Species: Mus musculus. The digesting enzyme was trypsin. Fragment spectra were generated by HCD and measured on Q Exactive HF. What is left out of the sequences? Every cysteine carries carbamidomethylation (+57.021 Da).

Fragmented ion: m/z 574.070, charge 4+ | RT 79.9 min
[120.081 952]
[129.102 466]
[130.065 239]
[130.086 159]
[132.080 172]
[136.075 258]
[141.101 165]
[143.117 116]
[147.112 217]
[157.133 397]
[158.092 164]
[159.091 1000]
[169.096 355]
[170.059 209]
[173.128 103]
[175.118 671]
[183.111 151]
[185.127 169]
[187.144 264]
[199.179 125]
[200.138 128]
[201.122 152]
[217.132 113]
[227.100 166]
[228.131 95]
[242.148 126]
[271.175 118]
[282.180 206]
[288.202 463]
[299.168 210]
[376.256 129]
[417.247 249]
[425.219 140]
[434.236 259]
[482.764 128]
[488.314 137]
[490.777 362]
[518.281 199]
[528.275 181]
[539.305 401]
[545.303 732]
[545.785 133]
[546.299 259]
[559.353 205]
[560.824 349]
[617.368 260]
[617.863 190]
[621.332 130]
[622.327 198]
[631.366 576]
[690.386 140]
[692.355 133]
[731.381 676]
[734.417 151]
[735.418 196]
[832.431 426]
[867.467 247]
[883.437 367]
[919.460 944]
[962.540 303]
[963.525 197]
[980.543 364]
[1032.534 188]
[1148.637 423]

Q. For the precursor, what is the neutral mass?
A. From (m/z − 1.00728) × 4 we get 2292.251 Da.

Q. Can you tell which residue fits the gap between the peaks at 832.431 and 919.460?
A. Measured gap 87.029 versus residue mass 87.032: a match to serine (S).

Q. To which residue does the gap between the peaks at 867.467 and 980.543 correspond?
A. A difference of 113.076 is observed; it matches leucine or isoleucine (L/I), residue mass 113.084.

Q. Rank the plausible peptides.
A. KGELRPADLPAIISTWQELR
Certainty: 99%

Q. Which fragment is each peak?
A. 175.118 (y1); 288.202 (y2); 417.247 (y3); 545.303 (y4); 731.381 (y5); 832.431 (y6); 919.460 (y7); 1032.534 (y8); 867.467 (b8); 434.236 (b8++); 980.543 (b9); 490.777 (b9++); 539.305 (b10++); 1148.637 (b11); 631.366 (b12++); 158.092 (y1-NH3); 271.175 (y2-NH3); 528.275 (y4-NH3); 169.096 (b2-NH3); 735.418 (b7-NH3); 962.540 (b9-H2O); 963.525 (b9-NH3); 157.133 (internal AI-CO); 173.128 (internal IS-CO); 183.111 (internal IS-H2O); 185.127 (internal AI); 201.122 (internal IS); 282.180 (internal LPA); 159.091 (Imm-W)

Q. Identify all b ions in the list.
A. b8, b9, b10, b11 and b12.

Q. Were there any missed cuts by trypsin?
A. Yes, 1: after K1.